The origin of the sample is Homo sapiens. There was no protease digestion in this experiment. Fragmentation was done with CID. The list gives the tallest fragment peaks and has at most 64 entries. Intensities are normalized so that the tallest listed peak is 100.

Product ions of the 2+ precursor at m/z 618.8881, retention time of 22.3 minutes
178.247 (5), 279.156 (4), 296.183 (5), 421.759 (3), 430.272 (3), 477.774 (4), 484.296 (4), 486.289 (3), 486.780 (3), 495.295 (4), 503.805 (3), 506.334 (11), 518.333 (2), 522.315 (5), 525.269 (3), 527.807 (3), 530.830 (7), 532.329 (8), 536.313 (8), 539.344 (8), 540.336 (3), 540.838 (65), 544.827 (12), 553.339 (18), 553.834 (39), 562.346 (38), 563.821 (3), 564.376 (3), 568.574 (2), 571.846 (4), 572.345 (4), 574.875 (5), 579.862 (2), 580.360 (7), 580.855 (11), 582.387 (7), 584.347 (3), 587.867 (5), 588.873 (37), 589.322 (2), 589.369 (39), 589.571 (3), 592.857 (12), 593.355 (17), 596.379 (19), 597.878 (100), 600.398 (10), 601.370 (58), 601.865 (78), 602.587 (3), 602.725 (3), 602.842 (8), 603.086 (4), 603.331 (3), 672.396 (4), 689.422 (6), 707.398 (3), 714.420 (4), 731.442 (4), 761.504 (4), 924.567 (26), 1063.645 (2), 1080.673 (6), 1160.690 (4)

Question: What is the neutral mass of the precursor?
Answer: 1235.762 Da, the result of (m/z minus 1.00728) times 2.

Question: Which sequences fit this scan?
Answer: RRYVRKFVL [near certain]

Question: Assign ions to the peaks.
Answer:
296.183,b2-NH3
421.759,b6-NH3++
430.272,b6++
495.295,b7-NH3++
503.805,b7++
506.334,y4
532.329,y8-NH3++
540.838,y8++
544.827,b8-NH3++
553.339,b8++
714.420,b5-NH3
731.442,b5
761.504,y6
924.567,y7
1063.645,y8-NH3
1080.673,y8